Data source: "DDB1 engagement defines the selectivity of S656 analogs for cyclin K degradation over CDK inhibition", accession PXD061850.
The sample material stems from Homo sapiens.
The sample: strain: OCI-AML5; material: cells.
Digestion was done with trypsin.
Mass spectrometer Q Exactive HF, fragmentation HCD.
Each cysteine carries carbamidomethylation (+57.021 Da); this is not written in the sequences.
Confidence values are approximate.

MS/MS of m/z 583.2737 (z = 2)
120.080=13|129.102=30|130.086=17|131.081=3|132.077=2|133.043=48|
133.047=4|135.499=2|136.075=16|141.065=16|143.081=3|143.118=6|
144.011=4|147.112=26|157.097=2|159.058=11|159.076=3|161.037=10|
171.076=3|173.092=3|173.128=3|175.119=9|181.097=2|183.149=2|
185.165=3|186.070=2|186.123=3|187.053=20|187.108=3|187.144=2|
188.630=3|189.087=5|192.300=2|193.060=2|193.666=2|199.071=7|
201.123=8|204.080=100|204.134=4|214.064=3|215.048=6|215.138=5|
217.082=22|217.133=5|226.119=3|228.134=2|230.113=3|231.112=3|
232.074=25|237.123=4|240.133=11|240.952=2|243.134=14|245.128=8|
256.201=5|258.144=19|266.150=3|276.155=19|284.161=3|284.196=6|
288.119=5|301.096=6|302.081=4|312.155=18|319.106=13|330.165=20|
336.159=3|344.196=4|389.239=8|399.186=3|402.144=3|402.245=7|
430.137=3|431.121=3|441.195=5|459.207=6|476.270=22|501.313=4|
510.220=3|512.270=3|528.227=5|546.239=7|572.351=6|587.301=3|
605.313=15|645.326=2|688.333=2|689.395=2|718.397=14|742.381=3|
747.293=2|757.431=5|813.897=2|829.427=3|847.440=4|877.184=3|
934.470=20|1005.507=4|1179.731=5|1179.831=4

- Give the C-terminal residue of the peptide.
  That is lysine (K).

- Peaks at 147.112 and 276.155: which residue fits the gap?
  A residue mass of 129.043, that of glutamate (E), matches the observed gap of 129.043.

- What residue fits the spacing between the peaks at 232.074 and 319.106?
  Subtraction gives 87.032, which matches the residue mass of serine (S) (87.032).

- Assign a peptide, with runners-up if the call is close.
  CASELESLEK
Match confidence: high, 99%
Also possible: none close

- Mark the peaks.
  129.10  y1-H2O
130.09  y1-NH3
131.08  int(AS-CO)
133.04  a1
141.07  int(AS-H2O)
147.11  y1
159.08  int(AS)
173.13  int(SL-CO)
189.09  int(SE-CO)
199.07  int(SE-H2O)
201.12  int(SL)
204.08  a2
214.06  b2-H2O
215.14  int(EL-CO)
217.08  int(SE)
232.07  b2
243.13  int(EL)
258.14  y2-H2O
276.16  y2
288.12  int(ASE)
301.10  b3-H2O
312.16  int(SEL-H2O)
319.11  b3
330.17  int(SEL)
389.24  y3
430.14  b4-H2O
459.21  int(SELE)
476.27  y4
587.30  y5-H2O
605.31  y5
718.40  y6
829.43  y7-H2O
847.44  y7
934.47  y8
1005.51  y9
Another precursor seems to contribute: KKPFVYTQGQAVLNR, charge 3, m/z 583.67; its peaks: y1 175.12, y3 402.25, y4 501.31, y5 572.35, y7 757.43